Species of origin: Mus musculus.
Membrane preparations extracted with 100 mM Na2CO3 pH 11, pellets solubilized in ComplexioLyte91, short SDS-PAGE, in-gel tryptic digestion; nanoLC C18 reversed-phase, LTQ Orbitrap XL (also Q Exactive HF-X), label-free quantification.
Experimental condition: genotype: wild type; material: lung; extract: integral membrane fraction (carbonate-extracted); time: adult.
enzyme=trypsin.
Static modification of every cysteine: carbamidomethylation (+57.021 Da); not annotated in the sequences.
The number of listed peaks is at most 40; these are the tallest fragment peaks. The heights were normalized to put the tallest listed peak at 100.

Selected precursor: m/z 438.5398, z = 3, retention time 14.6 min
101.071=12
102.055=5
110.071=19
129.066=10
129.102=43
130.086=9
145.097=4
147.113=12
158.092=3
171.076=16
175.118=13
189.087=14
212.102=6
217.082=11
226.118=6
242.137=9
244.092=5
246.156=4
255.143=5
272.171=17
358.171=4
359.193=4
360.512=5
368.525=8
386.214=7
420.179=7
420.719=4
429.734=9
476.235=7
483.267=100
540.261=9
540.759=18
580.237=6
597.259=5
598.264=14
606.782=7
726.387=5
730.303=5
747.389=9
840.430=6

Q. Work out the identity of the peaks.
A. 175.118 y1 +R | 272.171 y2 +P | 386.214 y3 +N | 483.267 y4 +P | 242.137 y4^2 | 726.387 y6 +KD | 840.430 y7 +N | 420.719 y7^2 | 606.782 y10^2 +DQE | 217.082 b2 +TD | 158.092 y1-NH3 | 255.143 y2-NH3 | 476.235 y8-H2O^2 | 540.261 y9-H2O^2 | 540.759 y9-NH3^2 | 598.264 y10-NH3^2 | 189.087 a2 | 212.102 int PN | 244.092 int DQ | 358.171 int NKD | 101.071 imm. Q | 102.055 imm. E

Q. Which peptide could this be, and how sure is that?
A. TDQENKDPNPR
Certainty: secure